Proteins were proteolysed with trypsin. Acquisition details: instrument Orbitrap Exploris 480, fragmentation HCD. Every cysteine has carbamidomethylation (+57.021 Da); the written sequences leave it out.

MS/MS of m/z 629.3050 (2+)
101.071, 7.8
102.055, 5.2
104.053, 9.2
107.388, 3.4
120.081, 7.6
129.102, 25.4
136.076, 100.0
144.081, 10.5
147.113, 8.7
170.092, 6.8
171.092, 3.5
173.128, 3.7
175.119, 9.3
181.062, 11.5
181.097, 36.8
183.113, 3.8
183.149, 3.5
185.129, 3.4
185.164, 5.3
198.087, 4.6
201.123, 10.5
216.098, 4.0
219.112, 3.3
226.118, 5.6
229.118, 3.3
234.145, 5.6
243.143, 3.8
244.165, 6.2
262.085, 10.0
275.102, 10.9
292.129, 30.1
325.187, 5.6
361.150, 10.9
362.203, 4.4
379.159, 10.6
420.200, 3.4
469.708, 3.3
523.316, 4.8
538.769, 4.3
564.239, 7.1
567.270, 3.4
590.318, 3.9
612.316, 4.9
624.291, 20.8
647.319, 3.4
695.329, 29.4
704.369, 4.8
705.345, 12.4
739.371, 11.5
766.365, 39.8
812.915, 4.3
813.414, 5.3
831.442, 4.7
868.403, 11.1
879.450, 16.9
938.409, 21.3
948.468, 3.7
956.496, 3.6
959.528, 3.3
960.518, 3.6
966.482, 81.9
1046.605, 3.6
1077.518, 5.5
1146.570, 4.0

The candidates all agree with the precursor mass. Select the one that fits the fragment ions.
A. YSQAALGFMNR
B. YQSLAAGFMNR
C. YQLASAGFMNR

(B)
How many b and y ions does each candidate match? 6 for A, 10 for B and 7 for C.

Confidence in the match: firm, 99%
Peak identities: [(101.071, "immonium Q"), (104.053, "immonium M"), (120.081, "immonium F"), (136.076, "immonium Y"), (173.128, "int SL-CO"), (175.119, "y1"), (183.113, "int SL-H2O"), (185.129, "int LA"), (198.087, "int QS-H2O"), (201.123, "int SL"), (216.098, "int QS"), (275.102, "b2-NH3"), (292.129, "b2"), (361.150, "b3-H2O"), (379.159, "b3"), (420.200, "y3"), (538.769, "y10-H2O(2+)"), (567.270, "y4"), (624.291, "y5"), (695.329, "y6"), (766.365, "y7"), (879.450, "y8"), (948.468, "y9-H2O"), (966.482, "y9"), (1077.518, "y10-NH3")]